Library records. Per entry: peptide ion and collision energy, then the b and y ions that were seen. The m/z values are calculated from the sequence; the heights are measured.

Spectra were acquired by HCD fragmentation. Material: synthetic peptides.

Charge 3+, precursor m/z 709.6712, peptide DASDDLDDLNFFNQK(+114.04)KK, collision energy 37
147.113	21 <y1>
187.071	100 <b2>
274.103	17 <b3>
275.208	23 <y2>
389.130	7 <b4>
453.761	9 <y6 2+>
517.346	34 <y3>
527.296	11 <y7 2+>
584.317	20 <y8 2+>
640.859	15 <y9 2+>
645.404	17 <y4>
698.373	10 <y10 2+>
755.886	18 <y11 2+>
759.447	53 <y5>
812.428	11 <y12 2+>
906.516	70 <y6>
927.455	7 <y14 2+>
1053.584	50 <y7>
1167.627	49 <y8>
1280.711	11 <y9>
1395.738	9 <y10>
1510.765	10 <y11>

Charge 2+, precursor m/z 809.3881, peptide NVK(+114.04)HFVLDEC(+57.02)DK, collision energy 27
147.113	18 <y1>
422.170	16 <y3>
456.257	44 <b3>
551.213	34 <y4>
593.315	30 <b4>
666.240	23 <y5>
702.832	100 <y10 2+>
736.335	10 <b11 2+>
740.384	13 <b5>
752.367	37 <y11 2+>
779.324	28 <y6>
839.452	23 <b6>
878.392	26 <y7>
952.536	14 <b7>
1025.461	36 <y8>
1067.563	27 <b8>
1162.520	76 <y9>
1404.658	16 <y10>

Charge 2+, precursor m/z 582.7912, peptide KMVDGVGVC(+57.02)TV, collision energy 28
118.086	16 <y1>
219.134	67 <y2>
359.211	14 <b3>
379.165	40 <y3>
393.713	6 <b8 2+>
474.238	14 <b4>
524.252	6 <b10 2+>
535.254	4 <y5>
630.328	50 <b6>
687.349	40 <b7>
691.344	5 <y7>
786.418	100 <b8>
946.448	58 <b9>
1047.496	15 <b10>

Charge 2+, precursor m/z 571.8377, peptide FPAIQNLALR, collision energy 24
175.119	5 <y1>
245.128	14 <b2>
288.203	3 <y2>
316.166	15 <b3>
357.716	2 <y6 2+>
359.240	5 <y3>
429.250	10 <b4>
449.777	3 <y8 2+>
472.324	3 <y4>
498.303	100 <y9 2+>
557.308	4 <b5>
586.367	12 <y5>
714.426	29 <y6>
827.510	14 <y7>
855.472	1 <b8>
898.547	28 <y8>
968.556	1 <b9>
995.600	4 <y9>